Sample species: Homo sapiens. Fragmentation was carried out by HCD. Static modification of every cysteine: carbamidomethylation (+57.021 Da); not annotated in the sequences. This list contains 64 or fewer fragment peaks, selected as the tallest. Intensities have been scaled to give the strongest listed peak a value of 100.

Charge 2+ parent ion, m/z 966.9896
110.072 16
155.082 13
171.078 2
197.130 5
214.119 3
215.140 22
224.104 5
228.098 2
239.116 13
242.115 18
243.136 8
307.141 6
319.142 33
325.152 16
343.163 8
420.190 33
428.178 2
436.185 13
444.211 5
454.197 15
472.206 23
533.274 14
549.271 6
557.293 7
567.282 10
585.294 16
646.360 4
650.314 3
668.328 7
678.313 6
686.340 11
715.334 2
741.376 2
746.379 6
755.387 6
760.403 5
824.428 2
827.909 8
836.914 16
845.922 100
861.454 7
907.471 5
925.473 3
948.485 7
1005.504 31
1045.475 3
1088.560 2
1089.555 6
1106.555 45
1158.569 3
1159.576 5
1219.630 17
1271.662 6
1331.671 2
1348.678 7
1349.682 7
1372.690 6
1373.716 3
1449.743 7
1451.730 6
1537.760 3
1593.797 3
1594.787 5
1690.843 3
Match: ELPGSTELTGSTNLITHY (prob. 0.99)
PTMs: none | Elemental formula: C84H133N21O31 | Explained intensity: 73% | Backbone bonds with an ion: 14 of 17 | Species: Homo sapiens | Measured neutral mass: 1931.965 Da
What each peak is: 319.142 is y2, 420.190 is y3, 533.274 is y4, 646.360 is y5, 760.403 is y6, 861.454 is y7, 948.485 is y8, 1005.504 is y9, 1106.555 is y10, 1219.630 is y11, 1348.678 is y12, 1449.743 is y13, 1593.797 is y15, 1690.843 is y16, 845.922 is y16^2, 243.136 is b2, 585.294 is b6, 836.914 is y16-H2O^2, 567.282 is b6-H2O, 215.140 is a2, 557.293 is a6, 155.082 is internal PG, 224.104 is internal PGS-H2O, 239.116 is internal TH, 242.115 is internal PGS, 343.163 is internal PGST, 472.206 is internal PGSTE, 110.072 is imm H, 1349.682 is y12 13C, 1594.787 is y15 13C